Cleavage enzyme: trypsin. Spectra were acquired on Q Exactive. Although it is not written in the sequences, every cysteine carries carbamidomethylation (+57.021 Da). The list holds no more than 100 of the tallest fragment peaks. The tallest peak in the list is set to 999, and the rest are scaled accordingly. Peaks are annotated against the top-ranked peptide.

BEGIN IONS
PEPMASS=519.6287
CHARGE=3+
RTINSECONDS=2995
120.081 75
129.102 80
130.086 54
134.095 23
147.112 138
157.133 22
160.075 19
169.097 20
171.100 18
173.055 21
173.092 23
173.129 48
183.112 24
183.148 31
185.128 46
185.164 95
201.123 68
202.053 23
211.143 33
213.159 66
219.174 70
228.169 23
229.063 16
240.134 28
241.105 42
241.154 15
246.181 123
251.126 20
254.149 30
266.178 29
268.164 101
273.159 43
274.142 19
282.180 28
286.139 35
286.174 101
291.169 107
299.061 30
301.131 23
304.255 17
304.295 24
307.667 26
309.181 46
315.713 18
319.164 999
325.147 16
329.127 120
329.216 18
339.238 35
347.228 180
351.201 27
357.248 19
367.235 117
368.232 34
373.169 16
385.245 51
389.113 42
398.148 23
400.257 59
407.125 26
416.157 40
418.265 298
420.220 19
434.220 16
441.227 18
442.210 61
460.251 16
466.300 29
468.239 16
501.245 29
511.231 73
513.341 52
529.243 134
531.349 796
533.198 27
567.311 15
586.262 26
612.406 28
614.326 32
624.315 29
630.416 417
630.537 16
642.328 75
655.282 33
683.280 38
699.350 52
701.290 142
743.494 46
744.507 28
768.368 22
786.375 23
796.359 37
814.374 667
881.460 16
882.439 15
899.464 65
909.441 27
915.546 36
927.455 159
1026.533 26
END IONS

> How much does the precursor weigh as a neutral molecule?
1555.864 Da, calculated as (m/z − 1.00728) × 3.

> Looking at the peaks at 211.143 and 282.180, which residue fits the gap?
The step is 71.037; alanine (A) has residue mass 71.037 and matches it.

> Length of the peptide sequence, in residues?
Its length is 15 residues.

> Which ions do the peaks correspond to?
129.102 [y1-H2O] | 130.086 [y1-NH3] | 147.112 [y1] | 157.133 [LA-CO internal] | 169.097 [PA internal] | 173.055 [GD internal] | 173.092 [AT internal] | 183.148 [a2] | 185.128 [LA internal] | 185.164 [LV-CO internal] | 201.123 [y4-NH3(2+)] | 211.143 [b2] | 213.159 [LV internal] | 228.169 [y2-H2O] | 246.181 [y2] | 266.178 [y5(2+)] | 268.164 [LAT-H2O internal] | 282.180 [b3] | 286.139 [LGD internal] | 286.174 [LAT internal] | 315.713 [y6(2+)] | 329.127 [PAC internal] | 329.216 [y3-H2O] | 347.228 [y3] | 373.169 [SLGD internal] | 385.245 [VLAT internal] | 400.257 [y4-H2O] | 416.157 [PACS internal] | 418.265 [y4] | 442.210 [b4] | 501.245 [a5] | 511.231 [b5-H2O] | 513.341 [y5-H2O] | 529.243 [b5] | 531.349 [y5] | 586.262 [PACSLG internal] | 612.406 [y6-H2O] | 624.315 [b6-H2O] | 630.416 [y6] | 642.328 [b6] | 699.350 [b7] | 743.494 [y7] | 786.375 [a8] | 796.359 [b8-H2O] | 814.374 [b8] | 899.464 [a9] | 909.441 [b9-H2O] | 915.546 [y9] | 927.455 [b9] | 1026.533 [b10]

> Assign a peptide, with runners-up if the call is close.
LPACSLGDLVLATVK
Est. probability: 0.98
Close rivals: -

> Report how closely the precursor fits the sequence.
By calculation the m/z is 519.6287, which means an error of -0.1 ppm.

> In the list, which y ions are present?
y1, y2, y3, y4, y5, y6, y7 and y9.

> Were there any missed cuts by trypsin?
No missed cleavages.

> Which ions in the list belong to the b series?
b2, b3, b4, b5, b6, b7, b8, b9 and b10.